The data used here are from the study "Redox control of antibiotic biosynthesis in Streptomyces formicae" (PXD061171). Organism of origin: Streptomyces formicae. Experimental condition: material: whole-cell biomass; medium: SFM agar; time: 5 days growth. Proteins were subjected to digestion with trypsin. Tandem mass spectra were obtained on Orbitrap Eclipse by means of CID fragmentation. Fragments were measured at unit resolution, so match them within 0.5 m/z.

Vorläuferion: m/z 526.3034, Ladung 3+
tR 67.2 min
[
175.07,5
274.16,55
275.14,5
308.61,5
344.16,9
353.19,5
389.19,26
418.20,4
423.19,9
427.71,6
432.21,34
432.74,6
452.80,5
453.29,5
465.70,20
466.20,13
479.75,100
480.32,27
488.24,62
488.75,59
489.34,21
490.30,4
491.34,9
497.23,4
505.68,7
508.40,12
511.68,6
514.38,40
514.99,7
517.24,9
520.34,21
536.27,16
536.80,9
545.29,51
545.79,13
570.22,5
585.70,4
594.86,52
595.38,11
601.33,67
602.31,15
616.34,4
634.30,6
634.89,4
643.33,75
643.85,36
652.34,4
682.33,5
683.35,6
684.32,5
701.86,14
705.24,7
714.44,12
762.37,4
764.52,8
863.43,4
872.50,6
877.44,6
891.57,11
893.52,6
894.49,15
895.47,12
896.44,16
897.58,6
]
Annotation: 175.07 = y1, 274.16 = y2, 389.19 = y3, 423.19 = b7-H2O 2+, 432.21 = b7 2+, 479.75 = b8-H2O 2+, 488.24 = y4, 488.75 = b8 2+, 520.34 = precursor-H2O 3+, 545.29 = b9 2+, 594.86 = b10 2+, 601.33 = y5, 602.31 = y5 isotope, 616.34 = b4-H2O, 634.30 = b4, 643.33 = b11-H2O 2+, 652.34 = b11 2+, 701.86 = b12 2+, 714.44 = y6, 762.37 = b6, 863.43 = b7, 872.50 = y8
Match: [+304.2071]-ANGSAGTLLVDVR
Confidence in the match: secure, 99%
PTMs: a TMTpro tag on the N-terminus
Error: -1.4 ppm
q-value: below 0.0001
Observed mass: 1575.888 Da
Residues whose order the peaks leave open: A1-S4